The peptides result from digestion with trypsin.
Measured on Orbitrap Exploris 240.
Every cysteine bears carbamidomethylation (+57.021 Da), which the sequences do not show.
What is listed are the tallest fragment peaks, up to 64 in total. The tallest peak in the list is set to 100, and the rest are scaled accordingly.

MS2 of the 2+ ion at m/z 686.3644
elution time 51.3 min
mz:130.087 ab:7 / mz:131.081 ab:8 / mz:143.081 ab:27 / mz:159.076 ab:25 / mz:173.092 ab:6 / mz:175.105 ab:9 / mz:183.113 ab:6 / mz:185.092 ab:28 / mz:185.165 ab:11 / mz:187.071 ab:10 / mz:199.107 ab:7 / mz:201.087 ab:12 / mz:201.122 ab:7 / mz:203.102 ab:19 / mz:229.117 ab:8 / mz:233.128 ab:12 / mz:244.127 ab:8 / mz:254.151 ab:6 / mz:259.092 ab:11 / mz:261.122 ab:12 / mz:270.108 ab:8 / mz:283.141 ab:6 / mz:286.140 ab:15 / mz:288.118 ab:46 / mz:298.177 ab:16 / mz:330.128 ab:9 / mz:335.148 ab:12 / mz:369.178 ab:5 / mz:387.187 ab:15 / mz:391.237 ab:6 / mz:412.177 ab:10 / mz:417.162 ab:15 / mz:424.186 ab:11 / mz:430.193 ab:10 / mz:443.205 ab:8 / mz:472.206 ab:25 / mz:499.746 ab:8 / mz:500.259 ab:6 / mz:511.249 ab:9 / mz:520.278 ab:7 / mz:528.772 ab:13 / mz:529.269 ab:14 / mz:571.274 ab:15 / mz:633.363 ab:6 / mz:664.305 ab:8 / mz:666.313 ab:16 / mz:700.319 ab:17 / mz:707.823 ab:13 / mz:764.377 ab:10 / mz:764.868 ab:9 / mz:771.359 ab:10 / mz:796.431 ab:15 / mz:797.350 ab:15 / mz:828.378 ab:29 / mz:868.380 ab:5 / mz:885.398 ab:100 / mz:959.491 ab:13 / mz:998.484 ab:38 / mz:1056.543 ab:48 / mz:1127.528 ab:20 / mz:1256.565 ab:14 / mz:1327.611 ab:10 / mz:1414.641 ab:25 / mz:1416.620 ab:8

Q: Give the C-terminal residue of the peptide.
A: That is lysine (K).

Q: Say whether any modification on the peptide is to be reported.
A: No, none.

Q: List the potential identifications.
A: TTIPYYLEMIK (confidence 99%)

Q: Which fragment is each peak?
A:
y3: 391.237
y4: 520.278
y5: 633.363
y6: 796.431
y7: 959.491
y8: 1056.543
y8^2: 528.772
b2: 203.102
y1-NH3: 130.087
b2-H2O: 185.092
b3-H2O: 298.177
a2: 175.105
y8^2+i: 529.269
Another precursor seems to contribute: AATGEVISAEELGGAEVHCR/3 at m/z 686.00, with b2 143.081, b3 244.127, y2 335.148, b5 430.193, y3 472.206, y4 571.274, y5 700.319, y6 771.359, y7 828.378, y8 885.398, y9 998.484, y10 1127.528, y11 1256.565, y12 1327.611, y13 1414.641